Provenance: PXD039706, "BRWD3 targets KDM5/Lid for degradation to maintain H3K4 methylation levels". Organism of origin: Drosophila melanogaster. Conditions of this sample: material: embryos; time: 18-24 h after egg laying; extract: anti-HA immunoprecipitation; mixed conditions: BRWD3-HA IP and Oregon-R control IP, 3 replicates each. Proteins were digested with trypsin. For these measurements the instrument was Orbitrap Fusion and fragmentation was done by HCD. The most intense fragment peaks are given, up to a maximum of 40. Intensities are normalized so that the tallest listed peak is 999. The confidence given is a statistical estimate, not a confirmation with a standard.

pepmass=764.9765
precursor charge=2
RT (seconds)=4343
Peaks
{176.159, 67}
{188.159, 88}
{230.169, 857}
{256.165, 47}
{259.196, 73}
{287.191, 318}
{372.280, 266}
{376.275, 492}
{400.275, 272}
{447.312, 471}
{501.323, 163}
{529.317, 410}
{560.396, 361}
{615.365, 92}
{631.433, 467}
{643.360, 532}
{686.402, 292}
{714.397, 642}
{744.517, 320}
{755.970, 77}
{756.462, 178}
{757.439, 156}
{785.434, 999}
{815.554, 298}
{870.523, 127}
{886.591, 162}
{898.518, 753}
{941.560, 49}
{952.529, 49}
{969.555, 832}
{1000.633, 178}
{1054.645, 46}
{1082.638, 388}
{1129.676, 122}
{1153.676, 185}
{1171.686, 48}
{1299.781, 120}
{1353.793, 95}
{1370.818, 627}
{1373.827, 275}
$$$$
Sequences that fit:
1. (tmt)-GLENAALALAK(tmt) - 0.99
Formula: C63[13C]8H123N15[15N]2O19; Theoretical neutral mass: 1527.9390 Da; Precursor mass error: -0.4 ppm; Intensity explained: 89%; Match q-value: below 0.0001
Assigned peaks: 230.17 -> cleaved tag; 256.17 -> AAL internal; 259.20 -> a1; 287.19 -> b1; 372.28 -> a2; 376.28 -> y1; 400.28 -> b2; 447.31 -> y2; 501.32 -> a3; 529.32 -> b3; 560.40 -> y3; 615.37 -> a4; 631.43 -> y4; 643.36 -> b4; 686.40 -> a5; 714.40 -> b5; 744.52 -> y5; 755.97 -> parent-H2O²⁺; 756.46 -> parent-NH3²⁺; 757.44 -> a6; 785.43 -> b6; 815.55 -> y6; 870.52 -> a7; 886.59 -> y7; 898.52 -> b7; 941.56 -> a8; 952.53 -> b8-NH3; 969.56 -> b8; 1000.63 -> y8; 1054.65 -> a9; 1082.64 -> b9; 1129.68 -> y9; 1153.68 -> b10